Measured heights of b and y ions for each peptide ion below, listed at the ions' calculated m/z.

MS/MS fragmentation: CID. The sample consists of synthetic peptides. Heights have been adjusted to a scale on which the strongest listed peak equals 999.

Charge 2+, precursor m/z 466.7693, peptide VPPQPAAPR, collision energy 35
'417.235','999' "y_8 2+"
'736.410','789' "y_7"
'368.709','370' "y_7 2+"
'511.299','200' "y_5"
'197.128','160' "b_2"
'422.240','100' "b_4"
'272.172','20' "y_2"
'639.357','20' "y_6"
'661.367','20' "b_7"

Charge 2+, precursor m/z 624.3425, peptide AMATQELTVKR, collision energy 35
'523.304','999' "y_9 2+"
'616.414','908' "y_5"
'487.785','818' "y_8 2+"
'745.355','787' "b_7"
'503.228','575' "b_5"
'974.563','545' "y_8"
'873.515','515' "y_7"
'1045.600','424' "y_9"
'588.824','394' "y_10 2+"
'303.214','182' "y_2"
'402.282','182' "y_3"
'203.085','121' "b_2"
'437.261','121' "y_7 2+"
'274.122','91' "b_3"
'375.170','91' "b_4"
'1073.566','91' "b_10"
'537.287','61' "b_10 2+"
'632.271','61' "b_6"
'846.403','61' "b_8"
'945.471','61' "b_9"

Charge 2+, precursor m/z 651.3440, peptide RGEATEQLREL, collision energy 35
'521.275','999' "b_9 2+"
'585.797','555' "b_10 2+"
'530.330','407' "y_4"
'772.358','407' "b_7"
'644.300','370' "b_6"
'959.516','370' "y_8"
'885.442','259' "b_8"
'1145.580','259' "y_10"
'515.257','222' "b_5"
'658.388','222' "y_5"
'343.172','185' "b_3"
'417.246','74' "y_3"
'544.783','74' "y_9 2+"
'573.293','74' "y_10 2+"
'787.431','74' "y_6"
'888.479','74' "y_7"
'1088.558','74' "y_9"
'443.225','37' "b_8 2+"
'1041.544','37' "b_9"

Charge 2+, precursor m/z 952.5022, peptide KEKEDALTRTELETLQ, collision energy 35
'888.455','999' "y_15 2+"
'879.468','969' "b_15 2+"
'822.926','210' "b_14 2+"
'772.402','190' "b_13 2+"
'814.430','110' "b_7"
'823.933','110' "y_14 2+"
'1274.695','90' "y_11"
'630.309','70' "b_5"
'915.478','60' "b_8"
'1301.670','50' "b_11"
'1090.574','40' "y_9"
'1414.754','40' "b_12"
'707.880','30' "b_12 2+"
'833.425','30' "y_7"
'1071.579','30' "b_9"
'1389.722','30' "y_12"
'651.338','20' "b_11 2+"
'701.346','20' "b_6"
'732.377','20' "y_6"
'759.886','20' "y_13 2+"
'1172.627','20' "b_10"
'1518.765','20' "y_13"
'1543.796','20' "b_13"
'603.335','10' "y_5"
'695.365','10' "y_12 2+"
'989.526','10' "y_8"
'1203.658','10' "y_10"
'1644.844','10' "b_14"

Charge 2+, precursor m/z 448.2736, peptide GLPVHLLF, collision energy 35
'363.221','999' "y_6 2+"
'730.461','280' "b_7"
'725.434','270' "y_6"
'166.086','180' "y_1"
'365.734','110' "b_7 2+"
'171.113','70' "b_2"
'419.763','60' "y_7 2+"
'279.170','10' "y_2"
'392.254','10' "y_3"
'504.293','10' "b_5"
'617.377','10' "b_6"

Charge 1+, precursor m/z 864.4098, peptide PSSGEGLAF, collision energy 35
'699.331','999' "b_8"
'628.294','559' "b_7"
'458.188','290' "b_5"
'515.210','180' "b_6"
'680.325','100' "y_7"
'593.293','70' "y_6"
'329.146','60' "b_4"
'767.357','30' "y_8"
'272.124','20' "b_3"
'407.229','20' "y_4"
'536.271','10' "y_5"

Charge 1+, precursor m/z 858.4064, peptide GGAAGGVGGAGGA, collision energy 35
'769.359','999' "b_12"
'655.316','500' "b_10"
'602.289','370' "y_9"
'712.337','300' "b_11"
'673.326','270' "y_10"
'470.236','180' "b_7"
'389.178','150' "y_6"
'545.268','140' "y_8"
'584.279','130' "b_9"
'744.363','130' "y_11"
'488.246','100' "y_7"
'527.257','80' "b_8"
'371.167','70' "b_6"
'314.146','20' "b_5"
'332.156','10' "y_5"

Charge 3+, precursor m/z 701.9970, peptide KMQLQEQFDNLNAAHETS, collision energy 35
'999.971','999' "b_17 2+"
'688.337','679' "b_11 2+"
'729.316','440' "y_7"
'949.447','220' "b_16 2+"
'673.802','210' "y_12 2+"
'780.877','210' "b_13 2+"
'631.795','180' "b_10 2+"
'615.273','170' "y_6"
'745.359','150' "b_12 2+"
'544.236','130' "y_5"
'629.344','130' "b_5"
'816.396','130' "b_14 2+"
'886.445','100' "b_7"
'473.199','90' "y_4"
'884.925','90' "b_15 2+"
'842.400','80' "y_8"
'609.773','70' "y_11 2+"
'501.285','60' "b_4"
'574.774','60' "b_9 2+"
'758.387','60' "b_6"
'517.260','50' "b_8 2+"
'858.895','50' "y_15 2+"
'956.443','50' "y_9"
'988.444','50' "y_17 2+"
'1071.470','50' "y_10"
'443.726','40' "b_7 2+"
'478.725','40' "y_9 2+"
'738.323','40' "y_13 2+"
'802.353','40' "y_14 2+"
'1033.514','40' "b_8"
'1148.541','40' "b_9"
'388.201','30' "b_3"
'421.704','30' "y_8 2+"
'536.239','30' "y_10 2+"
'365.162','20' "y_7 2+"
'379.697','20' "b_6 2+"
'1218.539','20' "y_11"
'1262.583','20' "b_10"
'315.176','10' "b_5 2+"
'922.924','10' "y_16 2+"

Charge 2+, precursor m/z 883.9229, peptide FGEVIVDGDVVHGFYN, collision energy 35
'1221.553','999' "y_11"
'1122.485','855' "y_10"
'1007.458','530' "y_9"
'817.409','493' "b_8"
'1334.638','445' "y_12"
'736.341','421' "y_6"
'781.878','397' "y_14 2+"
'760.388','373' "b_7"
'1471.722','337' "b_14"
'835.410','325' "y_7"
'645.361','265' "b_6"
'546.292','241' "b_5"
'637.273','241' "y_5"
'433.208','217' "b_4"
'950.437','180' "y_8"
'1130.573','180' "b_11"
'932.436','144' "b_9"
'1031.504','144' "b_10"
'334.140','132' "b_3"
'1267.632','132' "b_12"
'667.822','120' "y_12 2+"
'810.389','120' "y_15 2+"
'296.124','108' "y_2"
'717.357','108' "y_13 2+"
'611.280','96' "y_11 2+"
'662.830','84' "b_13 2+"
'634.320','72' "b_12 2+"
'1433.706','72' "y_13"
'500.214','60' "y_4"
'1324.653','48' "b_13"
'1634.785','36' "b_15"
'475.722','24' "y_8 2+"
'504.233','24' "y_9 2+"
'1562.749','24' "y_14"
'443.193','12' "y_3"
'561.746','12' "y_10 2+"